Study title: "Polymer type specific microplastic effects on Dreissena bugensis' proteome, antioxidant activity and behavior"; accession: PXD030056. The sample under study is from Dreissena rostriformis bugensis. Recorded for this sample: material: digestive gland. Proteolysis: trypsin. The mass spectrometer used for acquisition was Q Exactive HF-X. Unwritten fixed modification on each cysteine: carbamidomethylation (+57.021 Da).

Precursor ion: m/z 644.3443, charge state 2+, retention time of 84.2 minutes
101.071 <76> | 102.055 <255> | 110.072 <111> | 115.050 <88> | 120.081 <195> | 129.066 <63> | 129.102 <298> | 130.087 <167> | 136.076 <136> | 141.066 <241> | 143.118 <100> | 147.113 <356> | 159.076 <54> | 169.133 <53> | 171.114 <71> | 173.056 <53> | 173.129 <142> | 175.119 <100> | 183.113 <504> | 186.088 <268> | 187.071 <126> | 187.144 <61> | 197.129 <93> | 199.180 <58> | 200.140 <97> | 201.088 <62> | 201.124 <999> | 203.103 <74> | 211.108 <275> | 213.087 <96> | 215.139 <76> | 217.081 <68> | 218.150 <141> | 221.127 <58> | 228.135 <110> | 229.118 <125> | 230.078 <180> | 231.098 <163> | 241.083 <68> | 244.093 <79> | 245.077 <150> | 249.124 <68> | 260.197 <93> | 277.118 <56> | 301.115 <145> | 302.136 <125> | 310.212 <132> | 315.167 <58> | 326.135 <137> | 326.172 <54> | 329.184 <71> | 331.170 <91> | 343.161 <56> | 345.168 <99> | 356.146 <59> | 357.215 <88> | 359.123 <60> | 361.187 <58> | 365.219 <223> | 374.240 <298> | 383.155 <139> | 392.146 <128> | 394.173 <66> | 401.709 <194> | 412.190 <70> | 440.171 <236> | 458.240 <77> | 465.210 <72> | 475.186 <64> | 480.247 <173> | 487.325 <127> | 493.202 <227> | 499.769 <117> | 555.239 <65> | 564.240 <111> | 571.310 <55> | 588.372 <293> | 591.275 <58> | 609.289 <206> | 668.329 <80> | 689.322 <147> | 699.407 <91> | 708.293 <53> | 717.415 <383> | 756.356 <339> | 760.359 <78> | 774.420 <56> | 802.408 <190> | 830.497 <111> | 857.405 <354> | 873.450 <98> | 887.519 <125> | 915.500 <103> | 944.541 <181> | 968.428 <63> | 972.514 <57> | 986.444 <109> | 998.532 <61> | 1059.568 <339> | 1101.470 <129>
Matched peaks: 147.113 (y1 +K), 260.197 (y2 +I), 374.240 (y3 +N), 487.325 (y4 +I), 588.372 (y5 +T), 717.415 (y6 +E), 830.497 (y7 +L), 887.519 (y8 +G), 944.541 (y9 +G), 1059.568 (y10 +D), 229.118 (b2 +EV), 129.102 (y1-H2O), 130.087 (y1-NH3), 357.215 (y3-NH3), 699.407 (y6-H2O), 571.310 (y11-NH3++), 211.108 (b2-H2O), 326.135 (b3-H2O), 383.155 (b4-H2O), 102.055 (a1), 201.124 (a2), 228.135 (int. GGL), 230.078 (int. DGG), 329.184 (int. TIN), 343.161 (int. DGGL)
Best hit: EVDGGLETINIK - 99%
Elemental formula: C55H94N14O21
Calculated mass: 1286.6718 Da
Explained intensity: 38%
Cleavages seen: 10 of 11
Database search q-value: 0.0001
Precursor neutral mass: 1286.674 Da
Residues whose order the peaks leave open: E1-V2